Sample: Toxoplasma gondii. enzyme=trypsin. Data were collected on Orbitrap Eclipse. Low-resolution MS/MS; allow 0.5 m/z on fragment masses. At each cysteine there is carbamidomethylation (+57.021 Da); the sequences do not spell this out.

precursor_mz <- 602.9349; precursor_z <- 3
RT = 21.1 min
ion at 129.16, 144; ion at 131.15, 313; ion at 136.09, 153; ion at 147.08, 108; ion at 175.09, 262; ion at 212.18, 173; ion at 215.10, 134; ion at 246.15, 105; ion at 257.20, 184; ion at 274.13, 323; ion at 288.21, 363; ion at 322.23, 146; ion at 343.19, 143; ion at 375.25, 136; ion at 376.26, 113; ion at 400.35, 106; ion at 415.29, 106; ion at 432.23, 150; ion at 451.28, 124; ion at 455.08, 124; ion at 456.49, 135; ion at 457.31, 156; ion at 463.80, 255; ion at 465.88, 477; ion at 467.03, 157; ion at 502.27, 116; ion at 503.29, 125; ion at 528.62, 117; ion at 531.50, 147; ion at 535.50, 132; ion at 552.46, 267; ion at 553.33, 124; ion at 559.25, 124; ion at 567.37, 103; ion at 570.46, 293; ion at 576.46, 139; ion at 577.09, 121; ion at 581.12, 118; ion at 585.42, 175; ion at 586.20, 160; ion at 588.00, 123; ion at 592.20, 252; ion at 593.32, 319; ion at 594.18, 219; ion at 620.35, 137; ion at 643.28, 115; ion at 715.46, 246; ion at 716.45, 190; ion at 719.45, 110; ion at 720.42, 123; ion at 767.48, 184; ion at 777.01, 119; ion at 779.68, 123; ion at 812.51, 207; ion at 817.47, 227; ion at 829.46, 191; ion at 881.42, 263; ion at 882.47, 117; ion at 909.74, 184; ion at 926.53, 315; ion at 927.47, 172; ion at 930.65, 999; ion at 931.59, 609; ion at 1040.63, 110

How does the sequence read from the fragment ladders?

For precursor m/z 602.9349 and charge 3+: neutral mass 1805.783 Da.

From a start of water plus a proton (19.018), the y ions read from the C-terminal end:
y1 175.09: +156.07 = R
y2 322.23: +147.14 = F
y3 451.28: +129.05 = E
y4 552.46: +101.18 = T
y5 715.46: +163.00 = Y
y6 829.46: +114.00 = N
y7 926.53: +97.07 = P
y8 1040.63: +114.10 = N
Subtracting the last y ion from MH+: 766.16 = residues left unassigned

b series from the N-terminal end, starting value H+ (1.007):
b ion 620.35: +619.34 = residues left unassigned
b ion 767.48: +147.13 = a mass that would fit F, or M(+15.99)
b ion 881.42: +113.94 = N

So far the sequence reads (619.34 Da)(147.13 Da)NPNYTEFR, with masses in place of the unread parts.

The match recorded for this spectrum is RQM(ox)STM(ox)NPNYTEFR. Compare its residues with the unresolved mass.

RQM(ox)ST weighs 619.275, for the gap of 619.34.
M(ox) weighs 147.035, for the gap of 147.13.
Whole peptide: calculated 1805.783 Da, measured 1805.783.

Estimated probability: 99%
Peak annotations: y7 = 926.53; y4 = 552.46; b7 = 881.42; y1 = 175.09; y7^2+ = 463.80; y5 = 715.46; y6 = 829.46; a2 = 257.20; b6 = 767.48; y7 isotope = 927.47; imm(Y) = 136.09; b3 or b7-18^2+ = 432.23; y2 = 322.23; a1 = 129.16; b5 = 620.35; y3 = 451.28; y4 isotope = 553.33; b7 isotope = 882.47; b4-17 = 502.27; y8 = 1040.63; b3-17 or y6^2+ = 415.29